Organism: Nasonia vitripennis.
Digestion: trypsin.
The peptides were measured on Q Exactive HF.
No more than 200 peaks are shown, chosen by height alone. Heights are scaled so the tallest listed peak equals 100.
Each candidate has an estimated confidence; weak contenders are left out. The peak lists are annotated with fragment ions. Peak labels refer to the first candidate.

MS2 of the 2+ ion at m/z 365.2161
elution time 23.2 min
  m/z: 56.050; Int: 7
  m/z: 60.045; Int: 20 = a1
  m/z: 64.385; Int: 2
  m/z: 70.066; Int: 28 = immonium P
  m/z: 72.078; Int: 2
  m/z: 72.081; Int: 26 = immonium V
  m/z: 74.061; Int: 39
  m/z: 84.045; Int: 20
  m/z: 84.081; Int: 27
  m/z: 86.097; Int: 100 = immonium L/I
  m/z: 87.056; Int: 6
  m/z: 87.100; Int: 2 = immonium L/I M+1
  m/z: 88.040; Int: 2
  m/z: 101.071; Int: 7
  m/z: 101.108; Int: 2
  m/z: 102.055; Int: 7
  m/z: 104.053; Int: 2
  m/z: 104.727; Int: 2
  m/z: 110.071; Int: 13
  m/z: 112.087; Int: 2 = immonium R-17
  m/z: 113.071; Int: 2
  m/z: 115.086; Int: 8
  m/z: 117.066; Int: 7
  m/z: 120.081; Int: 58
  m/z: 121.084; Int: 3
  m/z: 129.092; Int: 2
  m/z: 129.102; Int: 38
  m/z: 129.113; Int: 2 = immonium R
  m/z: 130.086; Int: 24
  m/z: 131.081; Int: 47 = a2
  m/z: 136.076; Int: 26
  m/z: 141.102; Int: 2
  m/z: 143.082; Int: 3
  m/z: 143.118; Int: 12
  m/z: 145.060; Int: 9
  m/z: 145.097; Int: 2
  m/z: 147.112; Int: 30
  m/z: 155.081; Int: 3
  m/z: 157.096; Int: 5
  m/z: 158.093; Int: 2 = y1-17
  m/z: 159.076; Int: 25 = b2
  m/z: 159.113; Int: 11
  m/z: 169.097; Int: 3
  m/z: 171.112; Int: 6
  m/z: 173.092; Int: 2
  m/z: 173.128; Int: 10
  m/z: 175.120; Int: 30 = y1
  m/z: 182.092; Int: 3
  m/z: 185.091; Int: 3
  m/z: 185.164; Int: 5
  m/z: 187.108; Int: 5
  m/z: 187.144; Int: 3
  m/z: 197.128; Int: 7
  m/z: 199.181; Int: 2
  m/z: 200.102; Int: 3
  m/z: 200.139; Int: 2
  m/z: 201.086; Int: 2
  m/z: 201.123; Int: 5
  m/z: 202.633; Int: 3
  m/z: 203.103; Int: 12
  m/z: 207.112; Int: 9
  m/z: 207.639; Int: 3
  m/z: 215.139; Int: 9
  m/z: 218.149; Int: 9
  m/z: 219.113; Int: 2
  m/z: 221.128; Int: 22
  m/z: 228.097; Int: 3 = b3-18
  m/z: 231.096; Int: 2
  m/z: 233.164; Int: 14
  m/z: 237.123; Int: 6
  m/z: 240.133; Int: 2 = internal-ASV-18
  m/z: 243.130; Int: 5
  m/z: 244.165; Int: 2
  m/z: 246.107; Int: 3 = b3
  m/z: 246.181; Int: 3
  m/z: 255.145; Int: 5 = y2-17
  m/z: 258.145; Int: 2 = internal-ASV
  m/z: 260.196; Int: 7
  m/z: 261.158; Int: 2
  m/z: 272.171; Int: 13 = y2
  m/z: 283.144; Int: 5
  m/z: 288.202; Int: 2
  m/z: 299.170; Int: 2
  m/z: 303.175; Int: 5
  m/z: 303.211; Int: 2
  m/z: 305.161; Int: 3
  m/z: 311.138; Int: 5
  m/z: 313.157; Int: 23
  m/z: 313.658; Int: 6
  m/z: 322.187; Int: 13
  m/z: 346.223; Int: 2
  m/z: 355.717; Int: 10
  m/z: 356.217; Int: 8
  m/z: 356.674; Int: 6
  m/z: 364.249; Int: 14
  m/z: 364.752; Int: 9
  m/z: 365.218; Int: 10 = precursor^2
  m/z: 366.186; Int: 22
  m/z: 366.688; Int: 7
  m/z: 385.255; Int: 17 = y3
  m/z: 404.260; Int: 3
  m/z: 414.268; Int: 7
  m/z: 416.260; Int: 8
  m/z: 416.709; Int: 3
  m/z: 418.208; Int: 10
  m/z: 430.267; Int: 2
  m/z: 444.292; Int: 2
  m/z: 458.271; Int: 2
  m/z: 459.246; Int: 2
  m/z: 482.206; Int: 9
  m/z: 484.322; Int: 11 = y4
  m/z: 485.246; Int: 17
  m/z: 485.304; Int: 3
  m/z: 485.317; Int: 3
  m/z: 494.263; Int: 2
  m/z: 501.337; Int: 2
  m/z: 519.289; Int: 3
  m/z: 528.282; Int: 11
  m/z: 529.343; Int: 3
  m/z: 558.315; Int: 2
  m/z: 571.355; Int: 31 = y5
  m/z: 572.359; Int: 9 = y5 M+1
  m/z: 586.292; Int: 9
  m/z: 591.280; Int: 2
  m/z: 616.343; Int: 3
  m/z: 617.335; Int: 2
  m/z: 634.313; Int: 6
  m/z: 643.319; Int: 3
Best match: SASVIPR
Certainty: 0.98
Elemental formula: C31H56N10O10
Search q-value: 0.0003
Protein match: Oxysterol-binding protein (A0A7M7H4X3)
Residues: 280-286
Stretches of unproven order: S1-A2